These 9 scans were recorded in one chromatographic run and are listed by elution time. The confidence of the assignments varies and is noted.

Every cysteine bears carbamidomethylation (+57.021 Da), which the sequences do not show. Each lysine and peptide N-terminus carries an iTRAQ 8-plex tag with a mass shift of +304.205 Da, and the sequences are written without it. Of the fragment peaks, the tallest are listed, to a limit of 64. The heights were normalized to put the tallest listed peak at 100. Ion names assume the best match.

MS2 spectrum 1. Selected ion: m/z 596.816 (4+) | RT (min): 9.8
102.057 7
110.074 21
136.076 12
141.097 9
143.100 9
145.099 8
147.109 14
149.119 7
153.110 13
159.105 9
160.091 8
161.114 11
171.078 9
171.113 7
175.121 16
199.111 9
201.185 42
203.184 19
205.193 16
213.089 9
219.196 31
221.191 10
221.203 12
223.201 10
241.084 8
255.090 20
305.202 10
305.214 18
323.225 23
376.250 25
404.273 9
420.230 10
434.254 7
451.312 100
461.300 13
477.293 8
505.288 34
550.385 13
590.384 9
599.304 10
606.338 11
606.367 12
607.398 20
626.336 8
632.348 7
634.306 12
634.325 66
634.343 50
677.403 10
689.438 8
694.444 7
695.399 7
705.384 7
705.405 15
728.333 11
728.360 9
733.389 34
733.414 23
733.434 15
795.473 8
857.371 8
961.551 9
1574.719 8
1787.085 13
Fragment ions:
451.312: y1
550.385: y2
607.398: y3
694.444: y4
795.473: y5
376.250: b1
505.288: b2
634.343: b3
733.414: b4
590.384: y3-NH3
677.403: y4-NH3
477.293: a2
606.338: a3
705.405: a4
599.304: internal-PPTTTT
305.214: tag ion
Best candidate: AEEVPPTTTTEETSGVK (very high, 99%)
Cleavages seen: 9 of 16; Organism: Arachis hypogaea

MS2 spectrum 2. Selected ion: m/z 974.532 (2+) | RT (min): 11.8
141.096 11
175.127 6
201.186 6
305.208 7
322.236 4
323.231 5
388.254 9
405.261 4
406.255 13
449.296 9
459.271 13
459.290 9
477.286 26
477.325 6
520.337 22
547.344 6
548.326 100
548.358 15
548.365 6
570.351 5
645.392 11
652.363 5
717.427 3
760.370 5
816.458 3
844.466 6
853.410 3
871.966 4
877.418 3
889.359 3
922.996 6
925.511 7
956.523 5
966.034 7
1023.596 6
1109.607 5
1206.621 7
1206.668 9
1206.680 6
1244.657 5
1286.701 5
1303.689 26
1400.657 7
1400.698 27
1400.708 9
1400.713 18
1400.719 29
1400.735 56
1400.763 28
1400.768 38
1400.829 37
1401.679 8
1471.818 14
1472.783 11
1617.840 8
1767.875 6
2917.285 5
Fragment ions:
925.511: y9
1109.607: y11
1206.668: y12
1303.689: y13
652.363: y13++
1400.763: y14
1471.818: y15
406.255: b1
548.326: b3
645.392: b4
1023.596: b8
1286.701: y13-NH3
459.290: b2-H2O
449.296: a2
520.337: a3
966.034: precursor-NH3++
Best candidate: TAAPPPPSPLSAPSTPR (high, 90%)
Cleavages seen: 7 of 16; Organism: Arachis hypogaea

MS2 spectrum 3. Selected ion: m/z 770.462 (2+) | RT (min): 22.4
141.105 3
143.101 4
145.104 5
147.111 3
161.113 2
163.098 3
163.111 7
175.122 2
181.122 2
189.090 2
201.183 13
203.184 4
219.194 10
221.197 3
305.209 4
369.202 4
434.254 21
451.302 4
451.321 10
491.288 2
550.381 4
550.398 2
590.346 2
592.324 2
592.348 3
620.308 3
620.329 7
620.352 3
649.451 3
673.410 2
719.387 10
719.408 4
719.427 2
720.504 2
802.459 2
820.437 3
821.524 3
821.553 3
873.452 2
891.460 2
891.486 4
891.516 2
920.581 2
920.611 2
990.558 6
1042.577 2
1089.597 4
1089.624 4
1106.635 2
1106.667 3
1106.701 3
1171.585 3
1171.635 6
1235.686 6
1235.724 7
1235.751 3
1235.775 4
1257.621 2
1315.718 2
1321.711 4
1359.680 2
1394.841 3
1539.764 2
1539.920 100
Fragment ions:
451.321: y1
550.381: y2
649.451: y3
720.504: y4
821.553: y5
920.611: y6
1106.701: y7
434.254: b1
620.329: b2
719.408: b3
820.437: b4
891.486: b5
990.558: b6
1089.624: b7
592.348: a2
Best candidate: EWVTAVVK (very high, 99%)
Cleavages seen: 7 of 7

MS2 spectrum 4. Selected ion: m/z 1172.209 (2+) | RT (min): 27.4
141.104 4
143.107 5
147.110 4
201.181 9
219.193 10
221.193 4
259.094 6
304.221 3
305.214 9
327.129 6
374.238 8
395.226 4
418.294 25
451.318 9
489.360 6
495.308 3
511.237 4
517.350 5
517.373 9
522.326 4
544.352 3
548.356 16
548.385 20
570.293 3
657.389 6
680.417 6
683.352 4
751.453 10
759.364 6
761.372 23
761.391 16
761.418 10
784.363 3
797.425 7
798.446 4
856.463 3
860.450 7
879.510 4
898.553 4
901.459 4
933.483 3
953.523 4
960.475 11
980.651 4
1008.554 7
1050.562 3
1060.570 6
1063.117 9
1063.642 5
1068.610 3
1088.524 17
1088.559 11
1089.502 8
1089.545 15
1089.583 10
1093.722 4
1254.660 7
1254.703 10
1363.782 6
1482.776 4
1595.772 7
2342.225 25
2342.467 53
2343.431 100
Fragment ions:
451.318: y1
980.651: y3
418.294: b1
517.373: b2
680.417: b3
751.453: b4
879.510: b6
1008.554: b7
1363.782: b10
898.553: b11++
489.360: a2
2343.431: precursor
Best candidate: LVYAGAELELKPK (high, 90%)
Cleavages seen: 9 of 12; Organism: Arachis hypogaea

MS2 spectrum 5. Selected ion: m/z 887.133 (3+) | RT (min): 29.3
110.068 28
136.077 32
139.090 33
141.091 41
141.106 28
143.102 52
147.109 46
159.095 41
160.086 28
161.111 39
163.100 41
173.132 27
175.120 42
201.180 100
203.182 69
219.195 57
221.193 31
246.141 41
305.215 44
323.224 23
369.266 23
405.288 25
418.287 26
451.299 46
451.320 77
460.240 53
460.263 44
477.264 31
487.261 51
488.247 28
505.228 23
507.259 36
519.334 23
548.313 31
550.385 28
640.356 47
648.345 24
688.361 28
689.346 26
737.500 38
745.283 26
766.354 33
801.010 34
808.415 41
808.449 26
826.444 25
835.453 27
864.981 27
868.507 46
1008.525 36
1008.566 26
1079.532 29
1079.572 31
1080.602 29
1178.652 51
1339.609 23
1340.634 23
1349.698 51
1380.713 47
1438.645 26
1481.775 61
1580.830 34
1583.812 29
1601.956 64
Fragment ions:
175.120: y1
507.259: y4
808.415: y7
1008.566: y9
1079.572: y10
1178.652: y11
1380.713: y13
737.500: b1
369.266: b1++
640.356: b7++
1481.775: b9
1580.830: b10
826.444: b11++
1349.698: b8-NH3
305.215: tag ion
Best candidate: KPGESGDSDVASLSTLFANR (high, 90%)
Cleavages seen: 8 of 19

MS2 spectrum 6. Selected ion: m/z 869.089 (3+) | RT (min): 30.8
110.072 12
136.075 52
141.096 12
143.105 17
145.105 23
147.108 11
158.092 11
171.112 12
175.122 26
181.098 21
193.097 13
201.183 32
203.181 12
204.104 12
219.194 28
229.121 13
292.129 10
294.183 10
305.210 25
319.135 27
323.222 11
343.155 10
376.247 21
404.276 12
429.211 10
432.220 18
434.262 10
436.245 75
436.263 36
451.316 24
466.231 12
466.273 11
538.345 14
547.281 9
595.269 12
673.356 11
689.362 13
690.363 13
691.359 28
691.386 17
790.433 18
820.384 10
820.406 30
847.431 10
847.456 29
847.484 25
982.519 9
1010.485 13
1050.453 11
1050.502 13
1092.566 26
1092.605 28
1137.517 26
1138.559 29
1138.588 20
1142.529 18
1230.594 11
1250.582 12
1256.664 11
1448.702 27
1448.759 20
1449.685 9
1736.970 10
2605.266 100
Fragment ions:
175.122: y1
690.363: b3
691.386: b9++
158.092: y1-NH3
673.356: b3-NH3
2605.266: precursor
110.072: immonium H
305.210: tag ion
Best candidate: QQEAHIRDVIEEEEESFGR (low, 60%)

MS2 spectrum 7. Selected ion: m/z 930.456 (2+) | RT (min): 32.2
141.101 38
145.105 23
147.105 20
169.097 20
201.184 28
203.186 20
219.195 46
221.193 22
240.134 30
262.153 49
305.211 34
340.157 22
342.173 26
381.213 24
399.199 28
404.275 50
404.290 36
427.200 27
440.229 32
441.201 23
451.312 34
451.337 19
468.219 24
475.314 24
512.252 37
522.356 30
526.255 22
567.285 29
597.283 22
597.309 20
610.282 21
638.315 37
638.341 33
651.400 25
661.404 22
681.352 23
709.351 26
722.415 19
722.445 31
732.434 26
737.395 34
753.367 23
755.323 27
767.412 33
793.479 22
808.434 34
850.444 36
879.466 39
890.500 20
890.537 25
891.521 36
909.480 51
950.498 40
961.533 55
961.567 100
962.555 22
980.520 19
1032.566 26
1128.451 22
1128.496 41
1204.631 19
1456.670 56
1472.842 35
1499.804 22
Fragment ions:
262.153: y2
755.323: y6
1128.496: y9
1456.670: y13
404.275: b1
475.314: b2
Best candidate: VASVAPFEACFDSR (high, 90%)
Cleavages seen: 5 of 13

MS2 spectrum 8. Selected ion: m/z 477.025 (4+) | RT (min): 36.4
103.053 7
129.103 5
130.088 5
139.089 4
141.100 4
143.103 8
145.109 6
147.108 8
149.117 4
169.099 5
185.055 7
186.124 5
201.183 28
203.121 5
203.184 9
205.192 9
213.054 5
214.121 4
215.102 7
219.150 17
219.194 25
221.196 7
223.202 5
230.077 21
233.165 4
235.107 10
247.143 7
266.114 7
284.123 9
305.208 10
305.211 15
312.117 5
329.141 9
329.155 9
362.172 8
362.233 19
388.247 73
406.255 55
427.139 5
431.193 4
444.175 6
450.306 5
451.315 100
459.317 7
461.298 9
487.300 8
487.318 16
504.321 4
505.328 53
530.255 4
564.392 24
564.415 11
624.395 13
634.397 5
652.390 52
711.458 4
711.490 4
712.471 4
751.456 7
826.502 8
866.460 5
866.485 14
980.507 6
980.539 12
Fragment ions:
451.315: y1
564.392: y2
711.458: y3
826.502: y4
406.255: b1
505.328: b2
652.390: b3
751.456: b4
866.485: b5
980.539: b6
487.318: b2-H2O
634.397: b3-H2O
624.395: a3
215.102: internal-VD
230.077: internal-DN
247.143: internal-VF
329.141: internal-VDN
305.211: tag ion
Best candidate: TVFVDNVDFLK (very high, 99%)
Cleavages seen: 10 of 10; Organism: Arachis hypogaea

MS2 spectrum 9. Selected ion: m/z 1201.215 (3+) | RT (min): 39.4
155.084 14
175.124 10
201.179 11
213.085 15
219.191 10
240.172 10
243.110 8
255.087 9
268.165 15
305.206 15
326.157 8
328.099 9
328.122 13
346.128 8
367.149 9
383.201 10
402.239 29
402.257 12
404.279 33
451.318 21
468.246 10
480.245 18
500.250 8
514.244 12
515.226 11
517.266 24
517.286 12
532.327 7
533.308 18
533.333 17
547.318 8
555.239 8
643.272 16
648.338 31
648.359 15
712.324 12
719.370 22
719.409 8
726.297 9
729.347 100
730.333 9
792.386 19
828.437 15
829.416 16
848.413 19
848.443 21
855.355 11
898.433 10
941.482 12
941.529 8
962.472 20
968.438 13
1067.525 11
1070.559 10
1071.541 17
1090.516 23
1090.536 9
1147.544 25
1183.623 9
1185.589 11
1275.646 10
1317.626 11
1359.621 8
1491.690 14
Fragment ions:
402.239: y3
517.266: y4
729.347: y6
828.437: y7
1070.559: y9
1185.589: y10
792.386: y14++
898.433: y16++
404.279: b1
533.333: b2
648.359: b3
848.443: b5
962.472: b6
1090.536: b7
1147.544: b8
1491.690: b11
500.250: y4-NH3
712.324: y6-NH3
1359.621: b10-NH3
243.110: internal-NQ
268.165: internal-PGL
346.128: internal-TDE
480.245: internal-PDPGL
555.239: internal-PDDIN
Best candidate: VEDAENQGQTDESVPDPGLMDEIVPDDINR (very high, 99%)
Cleavages seen: 16 of 29

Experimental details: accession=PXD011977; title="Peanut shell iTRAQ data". The biological source of the sample is Arachis hypogaea. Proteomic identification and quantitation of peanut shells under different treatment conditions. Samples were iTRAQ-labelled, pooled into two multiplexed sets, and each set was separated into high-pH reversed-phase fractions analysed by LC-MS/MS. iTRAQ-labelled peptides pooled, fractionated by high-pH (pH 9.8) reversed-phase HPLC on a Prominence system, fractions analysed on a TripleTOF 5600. The sample: run type: fraction series; material: shell; extract: high-pH reversed-phase peptide fraction; itraq channels: mixed treatment conditions. The protease used was trypsin. Acquisition was done on TripleTOF 5600.